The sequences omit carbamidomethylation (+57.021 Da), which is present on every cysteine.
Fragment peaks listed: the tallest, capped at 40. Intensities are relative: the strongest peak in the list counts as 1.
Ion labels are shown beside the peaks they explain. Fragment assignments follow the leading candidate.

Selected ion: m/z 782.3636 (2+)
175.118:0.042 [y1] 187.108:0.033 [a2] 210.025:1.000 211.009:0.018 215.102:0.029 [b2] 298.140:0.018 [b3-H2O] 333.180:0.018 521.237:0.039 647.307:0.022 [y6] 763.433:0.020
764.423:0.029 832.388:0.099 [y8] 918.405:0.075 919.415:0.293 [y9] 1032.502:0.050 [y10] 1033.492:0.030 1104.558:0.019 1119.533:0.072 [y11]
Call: DVTESLSGQANESAR, 99%
Mods: none | Formula: C61H102N20O28 | Mass error: -2.9 ppm | Share of listed intensity explained: 35% | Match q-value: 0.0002 | Observed mass: 1562.713 Da

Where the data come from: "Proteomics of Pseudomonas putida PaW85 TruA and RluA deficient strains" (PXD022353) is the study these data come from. Sample organism: Pseudomonas putida KT2440. Conditions of this sample: strain: PaW85 (KT2440 isogenic); material: whole cells; genotype: rluA deletion; medium: M9 glucose + casamino acids; time: mid-log phase. The peptides result from digestion with trypsin. The instrument used was LTQ Orbitrap XL.